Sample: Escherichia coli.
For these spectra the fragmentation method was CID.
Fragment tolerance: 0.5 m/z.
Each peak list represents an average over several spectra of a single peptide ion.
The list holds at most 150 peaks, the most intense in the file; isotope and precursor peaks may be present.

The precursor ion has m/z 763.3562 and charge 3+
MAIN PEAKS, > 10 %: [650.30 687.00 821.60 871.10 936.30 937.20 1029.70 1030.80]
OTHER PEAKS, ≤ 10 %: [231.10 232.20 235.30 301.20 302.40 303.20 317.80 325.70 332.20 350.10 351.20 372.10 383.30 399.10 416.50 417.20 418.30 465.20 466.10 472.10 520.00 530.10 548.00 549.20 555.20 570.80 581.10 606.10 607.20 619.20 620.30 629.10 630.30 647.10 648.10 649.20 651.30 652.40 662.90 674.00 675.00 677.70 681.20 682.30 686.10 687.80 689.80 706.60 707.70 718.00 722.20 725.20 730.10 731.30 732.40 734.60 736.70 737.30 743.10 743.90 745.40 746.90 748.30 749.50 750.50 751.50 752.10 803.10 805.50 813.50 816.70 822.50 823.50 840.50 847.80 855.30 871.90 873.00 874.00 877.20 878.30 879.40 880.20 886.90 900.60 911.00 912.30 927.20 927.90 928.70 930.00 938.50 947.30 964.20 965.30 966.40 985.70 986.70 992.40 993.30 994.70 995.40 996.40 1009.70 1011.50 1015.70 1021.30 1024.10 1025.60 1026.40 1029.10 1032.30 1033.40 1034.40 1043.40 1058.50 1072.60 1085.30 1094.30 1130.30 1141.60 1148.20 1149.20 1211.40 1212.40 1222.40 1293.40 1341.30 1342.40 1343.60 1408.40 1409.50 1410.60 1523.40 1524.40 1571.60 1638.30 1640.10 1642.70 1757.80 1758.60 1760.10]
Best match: TEWMVTESLADFLDPHDPGK
Confidence: firm
Modified residues: none; Molecular formula: C102H150N24O34S; Monoisotopic mass: 2287.0467 Da; Matched intensity: 52%; Backbone bonds with an ion: 8 of 19; From protein: tRNA U34 carboxymethyltransferase (cmoB, P76291); Taxon: Escherichia coli
Interpreted peaks:
- 231.10: b_2
- 301.20: y_3
- 325.70: y_6^2
- 417.20: b_3
- 418.30: b_3+i
- 548.00: y_15^3
- 650.30: y_6
- 651.30: y_6+i
- 687.00: y_18^3
- 706.60: y_13^2
- 821.60: y_15^2
- 871.10: y_16^2
- 936.30: y_17^2
- 937.20: b_16^2
- 1029.70: y_18^2